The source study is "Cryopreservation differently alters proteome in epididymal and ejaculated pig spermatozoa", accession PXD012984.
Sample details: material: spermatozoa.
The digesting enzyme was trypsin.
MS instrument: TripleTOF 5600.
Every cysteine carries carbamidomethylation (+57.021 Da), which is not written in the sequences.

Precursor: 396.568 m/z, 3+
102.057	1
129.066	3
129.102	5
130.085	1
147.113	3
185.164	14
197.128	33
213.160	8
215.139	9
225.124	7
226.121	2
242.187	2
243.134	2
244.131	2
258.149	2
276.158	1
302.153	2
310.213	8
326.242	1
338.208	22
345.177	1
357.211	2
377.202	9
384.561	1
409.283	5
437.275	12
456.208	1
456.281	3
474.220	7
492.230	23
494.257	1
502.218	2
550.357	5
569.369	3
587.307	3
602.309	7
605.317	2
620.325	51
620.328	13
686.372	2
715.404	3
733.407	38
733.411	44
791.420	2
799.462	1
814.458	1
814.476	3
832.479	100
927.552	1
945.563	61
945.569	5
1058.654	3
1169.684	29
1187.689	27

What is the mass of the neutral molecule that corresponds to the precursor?
It comes to 1186.682 Da, via (m/z − 1.00728) × 3.

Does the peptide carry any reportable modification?
No, there is none to report.

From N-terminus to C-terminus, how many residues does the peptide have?
It contains 10 residues.

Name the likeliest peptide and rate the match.
EIIVIKDTEK, 0.99

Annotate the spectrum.
102.057: a(1)
129.102: y(1)-H2O
130.085: y(1)-NH3
147.113: y(1)
185.164: int. IV-CO
213.160: int. IV
215.139: a(2)
225.124: b(2)-H2O
242.187: int. IK
243.134: b(2)
244.131: int. KD
276.158: y(2)
302.153: y(5)-NH3^2
326.242: int. IIV
338.208: b(3)-H2O
345.177: int. KDT
357.211: int. IKD
377.202: y(3)
437.275: b(4)-H2O
456.281: int. VIKD
474.220: y(4)-H2O
492.230: y(4)
550.357: b(5)-H2O
602.309: y(5)-H2O
620.325: y(5)
715.404: y(6)-H2O
733.411: y(6)
832.479: y(7)
927.552: y(8)-H2O
945.563: y(8)
1058.654: y(9)
1187.689: precursor